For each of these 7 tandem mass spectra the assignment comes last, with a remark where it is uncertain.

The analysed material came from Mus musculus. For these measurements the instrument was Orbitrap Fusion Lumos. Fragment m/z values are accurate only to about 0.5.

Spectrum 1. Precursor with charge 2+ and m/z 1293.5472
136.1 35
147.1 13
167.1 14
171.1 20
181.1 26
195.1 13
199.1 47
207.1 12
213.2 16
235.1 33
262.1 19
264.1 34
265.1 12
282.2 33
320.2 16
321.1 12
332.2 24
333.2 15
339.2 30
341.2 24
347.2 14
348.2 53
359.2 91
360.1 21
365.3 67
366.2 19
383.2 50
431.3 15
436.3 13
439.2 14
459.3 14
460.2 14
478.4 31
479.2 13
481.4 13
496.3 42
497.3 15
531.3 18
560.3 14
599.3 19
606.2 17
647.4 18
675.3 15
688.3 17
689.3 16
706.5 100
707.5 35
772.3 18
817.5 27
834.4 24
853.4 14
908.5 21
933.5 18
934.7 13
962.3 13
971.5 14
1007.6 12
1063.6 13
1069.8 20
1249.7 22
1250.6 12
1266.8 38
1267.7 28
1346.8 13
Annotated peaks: no ion series assigned
Rank 1: no confident match

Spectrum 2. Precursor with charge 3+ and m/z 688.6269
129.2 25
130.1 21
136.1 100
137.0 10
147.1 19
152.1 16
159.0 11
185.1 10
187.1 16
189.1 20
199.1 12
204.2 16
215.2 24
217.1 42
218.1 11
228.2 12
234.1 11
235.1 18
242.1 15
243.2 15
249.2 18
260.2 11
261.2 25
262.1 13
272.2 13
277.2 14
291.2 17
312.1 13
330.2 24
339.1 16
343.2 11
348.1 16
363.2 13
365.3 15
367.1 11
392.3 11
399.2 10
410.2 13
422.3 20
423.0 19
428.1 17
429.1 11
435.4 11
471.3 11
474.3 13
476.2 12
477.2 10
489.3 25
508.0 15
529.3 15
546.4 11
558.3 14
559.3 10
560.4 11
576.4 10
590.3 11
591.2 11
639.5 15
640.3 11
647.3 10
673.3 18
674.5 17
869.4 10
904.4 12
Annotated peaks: 129.2 (y1-18), 136.1 (Y immonium), 147.1 (y1), 189.1 (a2), 199.1 (b2-18), 204.2 (y2), 217.1 (b2), 291.2 (y3), 330.2 (b3), 392.3 (y4), 471.3 (y5-18), 489.3 (y5), 529.3 (b5), 558.3 (y6-98), 647.3 (b11^2), 673.3 (y7-98), 904.4 (y9-98)
Rank 1: SELQAYIEQCQDS[Phospho]PTSGK 0.98
Molecular formula: C82H131N22O36PS; Order not fixed by the main ion series: S1-E2, Q4-A5, Y6-Q11, D12-S13

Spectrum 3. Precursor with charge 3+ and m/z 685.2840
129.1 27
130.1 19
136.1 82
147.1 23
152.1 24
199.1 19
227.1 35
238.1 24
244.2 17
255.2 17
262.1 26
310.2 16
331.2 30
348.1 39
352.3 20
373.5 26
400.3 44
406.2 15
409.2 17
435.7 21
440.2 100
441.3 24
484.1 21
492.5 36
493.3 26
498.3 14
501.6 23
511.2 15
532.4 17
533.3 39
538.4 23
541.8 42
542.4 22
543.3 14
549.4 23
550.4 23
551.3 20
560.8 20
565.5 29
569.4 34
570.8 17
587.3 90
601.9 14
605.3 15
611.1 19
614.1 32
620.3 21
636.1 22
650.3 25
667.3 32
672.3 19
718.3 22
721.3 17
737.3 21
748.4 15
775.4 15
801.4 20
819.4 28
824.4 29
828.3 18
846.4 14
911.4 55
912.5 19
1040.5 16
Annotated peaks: 129.1 (y1-18), 147.1 (y1), 244.2 (b2), 262.1 (y2), 440.2 (b4-98), 441.3 (b4-98 iso1), 538.4 (b4), 549.4 (y5), 569.4 (y11^2), 650.3 (y6), 718.3 (b6-18), 737.3 (y7), 819.4 (b7-98), 824.4 (y8), 911.4 (y9), 912.5 (y9 iso1), 1040.5 (y10)
Rank 1: SRLT[Phospho]PTT[Phospho]PESSSTGTEDK 0.65; else SRLT[Phospho]PT[Phospho]TPESSSTGTEDK 0.20; else S[Phospho]RLTPTT[Phospho]PESSSTGTEDK 0.10

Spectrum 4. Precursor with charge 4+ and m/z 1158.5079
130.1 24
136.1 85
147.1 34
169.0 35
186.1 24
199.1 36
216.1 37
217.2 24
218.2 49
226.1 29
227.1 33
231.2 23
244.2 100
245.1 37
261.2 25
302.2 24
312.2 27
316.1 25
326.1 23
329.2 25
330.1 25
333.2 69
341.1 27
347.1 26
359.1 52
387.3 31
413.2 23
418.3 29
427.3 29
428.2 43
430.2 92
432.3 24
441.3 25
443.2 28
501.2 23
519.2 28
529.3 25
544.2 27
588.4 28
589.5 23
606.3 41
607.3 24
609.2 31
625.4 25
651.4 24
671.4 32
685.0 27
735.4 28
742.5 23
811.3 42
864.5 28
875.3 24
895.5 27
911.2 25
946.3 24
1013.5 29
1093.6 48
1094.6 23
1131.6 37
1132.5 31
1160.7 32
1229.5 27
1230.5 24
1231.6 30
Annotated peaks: no ion series assigned
Rank 1: not identified

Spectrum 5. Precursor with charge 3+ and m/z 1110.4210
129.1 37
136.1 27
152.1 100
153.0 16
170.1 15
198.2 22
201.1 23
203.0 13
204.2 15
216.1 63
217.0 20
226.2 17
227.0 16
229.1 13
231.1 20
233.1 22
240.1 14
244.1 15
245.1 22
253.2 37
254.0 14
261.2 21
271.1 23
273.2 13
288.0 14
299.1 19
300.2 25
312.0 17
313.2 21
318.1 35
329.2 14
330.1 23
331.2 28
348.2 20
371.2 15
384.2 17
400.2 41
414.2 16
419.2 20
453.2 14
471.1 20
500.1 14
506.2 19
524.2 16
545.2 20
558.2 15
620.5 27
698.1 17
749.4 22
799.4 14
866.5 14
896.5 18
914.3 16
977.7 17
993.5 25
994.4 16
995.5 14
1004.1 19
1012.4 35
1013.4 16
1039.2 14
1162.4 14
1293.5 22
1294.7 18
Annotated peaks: no ion series assigned
Rank 1: no reliable match

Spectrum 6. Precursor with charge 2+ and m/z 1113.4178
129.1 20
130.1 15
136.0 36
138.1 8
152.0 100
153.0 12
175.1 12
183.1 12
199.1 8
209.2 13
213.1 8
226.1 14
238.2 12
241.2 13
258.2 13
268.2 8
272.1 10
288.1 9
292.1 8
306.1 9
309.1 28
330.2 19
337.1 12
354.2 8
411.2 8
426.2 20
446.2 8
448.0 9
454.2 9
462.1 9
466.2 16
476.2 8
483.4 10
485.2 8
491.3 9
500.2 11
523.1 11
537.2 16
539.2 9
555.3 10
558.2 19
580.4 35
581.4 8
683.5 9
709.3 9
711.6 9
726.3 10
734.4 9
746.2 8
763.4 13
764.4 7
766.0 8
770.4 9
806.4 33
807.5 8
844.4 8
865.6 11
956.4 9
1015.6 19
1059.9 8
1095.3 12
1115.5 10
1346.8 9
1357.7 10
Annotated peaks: no ion series assigned
Rank 1: none found

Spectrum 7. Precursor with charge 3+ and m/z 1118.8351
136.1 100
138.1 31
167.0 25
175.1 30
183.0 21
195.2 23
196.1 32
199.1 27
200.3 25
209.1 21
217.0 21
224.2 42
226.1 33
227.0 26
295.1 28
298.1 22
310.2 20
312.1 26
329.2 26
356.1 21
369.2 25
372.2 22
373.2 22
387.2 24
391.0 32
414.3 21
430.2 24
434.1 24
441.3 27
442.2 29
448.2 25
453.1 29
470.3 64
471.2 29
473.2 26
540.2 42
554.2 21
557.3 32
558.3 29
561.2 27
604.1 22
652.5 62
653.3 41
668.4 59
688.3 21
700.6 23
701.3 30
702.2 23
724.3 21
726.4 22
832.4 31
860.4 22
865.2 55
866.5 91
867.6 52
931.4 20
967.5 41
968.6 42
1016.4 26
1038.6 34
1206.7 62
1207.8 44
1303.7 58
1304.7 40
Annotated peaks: no ion series assigned
Rank 1: no confident match